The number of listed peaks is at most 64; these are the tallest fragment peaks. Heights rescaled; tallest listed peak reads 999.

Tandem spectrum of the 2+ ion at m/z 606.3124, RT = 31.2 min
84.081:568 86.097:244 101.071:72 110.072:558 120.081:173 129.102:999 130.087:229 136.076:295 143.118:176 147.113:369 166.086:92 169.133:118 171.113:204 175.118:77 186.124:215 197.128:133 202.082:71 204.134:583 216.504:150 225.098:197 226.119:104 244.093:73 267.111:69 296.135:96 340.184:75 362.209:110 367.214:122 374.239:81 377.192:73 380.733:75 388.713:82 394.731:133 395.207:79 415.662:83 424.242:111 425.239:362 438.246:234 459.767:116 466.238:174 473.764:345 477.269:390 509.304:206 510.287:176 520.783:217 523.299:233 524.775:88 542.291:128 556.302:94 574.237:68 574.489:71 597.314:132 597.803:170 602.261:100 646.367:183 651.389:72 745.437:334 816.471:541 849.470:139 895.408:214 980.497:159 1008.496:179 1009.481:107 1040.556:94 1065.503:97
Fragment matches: y1-H2O = 129.102; y2 = 204.134; K-NH3 immonium = 84.081; y1 = 147.113; Y immonium = 136.076; L/I immonium = 86.097; y1-NH3 = 130.087; y2-H2O = 186.124; b8 = 895.408; b9 = 1008.496; F immonium = 120.081; prec-NH3++ = 597.803; a9 = 980.497; prec-H2O++ = 597.314; y6-NH3 = 542.291; b10 = 1065.503; y10++ = 524.775; y4 = 374.239; Q immonium = 101.071
Leading candidate: YGFREGQGLGK, probability 0.99
Modifications: none; Chemical formula: C54H82N16O16; Explained intensity: 41%; Bonds covered: 5 of 10; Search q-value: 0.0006; Taxon: Mus musculus; Neutral mass: 1210.610 Da; Residues the ladder does not order: G2-Q7

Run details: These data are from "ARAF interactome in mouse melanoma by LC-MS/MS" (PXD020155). The origin of the sample is Mus musculus. The study asks which proteins bind ARAF in NRAS-mutated mouse melanoma cells. Endogenous ARAF was immunoprecipitated from ARAF-only cells (BRAF and CRAF double knockout, 5 replicates) and from control cells with shRNA knockdown of ARAF (4 replicates). The immune complexes were compared by label-free quantitative LC-MS/MS. Experimental condition: strain: NRAS-mutated mouse melanoma cells; material: cultured melanoma cells; medium: HAM F-12 with 10% fetal bovine serum; extract: anti-ARAF immunoprecipitation, on-bead tryptic digest. Proteolysis: trypsin. The instrument in this experiment was Q Exactive HF-X; ions were fragmented by HCD.